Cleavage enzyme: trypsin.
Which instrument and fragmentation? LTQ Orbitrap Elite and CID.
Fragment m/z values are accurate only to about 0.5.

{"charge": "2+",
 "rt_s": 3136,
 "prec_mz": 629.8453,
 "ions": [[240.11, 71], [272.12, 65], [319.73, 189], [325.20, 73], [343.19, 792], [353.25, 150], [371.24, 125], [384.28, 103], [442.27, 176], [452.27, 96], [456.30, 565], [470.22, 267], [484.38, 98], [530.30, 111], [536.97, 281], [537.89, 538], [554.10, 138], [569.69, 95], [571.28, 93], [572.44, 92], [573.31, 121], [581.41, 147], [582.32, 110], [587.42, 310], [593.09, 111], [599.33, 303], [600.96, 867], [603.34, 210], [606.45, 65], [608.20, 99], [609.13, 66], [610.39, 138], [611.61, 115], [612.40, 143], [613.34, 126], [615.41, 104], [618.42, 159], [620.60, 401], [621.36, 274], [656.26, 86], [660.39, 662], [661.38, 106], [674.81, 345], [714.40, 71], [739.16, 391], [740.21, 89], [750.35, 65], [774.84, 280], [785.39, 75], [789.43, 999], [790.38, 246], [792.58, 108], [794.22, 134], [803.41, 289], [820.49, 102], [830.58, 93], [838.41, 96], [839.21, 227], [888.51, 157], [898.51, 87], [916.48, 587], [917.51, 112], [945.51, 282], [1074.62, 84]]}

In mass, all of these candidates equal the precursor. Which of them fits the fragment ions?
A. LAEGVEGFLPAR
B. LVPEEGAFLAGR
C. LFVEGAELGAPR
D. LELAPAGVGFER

Option A. Series b and y, matched ions: 16 for A, 2 for B, 4 for C and 2 for D.

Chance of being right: 99%
Fragment assignments: y(3)-H2O (325.20) | y(3) (343.19) | b(4)-H2O (353.25) | b(4) (371.24) | a(5) (442.27) | b(5)-H2O (452.27) | y(4) (456.30) | b(5) (470.22) | y(10) 2+ (537.89) | a(6) (571.28) | y(11) 2+ (573.31) | b(6) (599.33) | y(5) (603.34) | parent-H2O 2+ (620.60) | b(7) (656.26) | y(6) (660.39) | y(6) isotope (661.38) | b(8)-H2O (785.39) | y(7) (789.43) | y(7) isotope (790.38) | b(8) (803.41) | y(8) (888.51) | b(9)-H2O (898.51) | b(9) (916.48) | b(9) isotope (917.51) | y(9) (945.51) | y(10) (1074.62)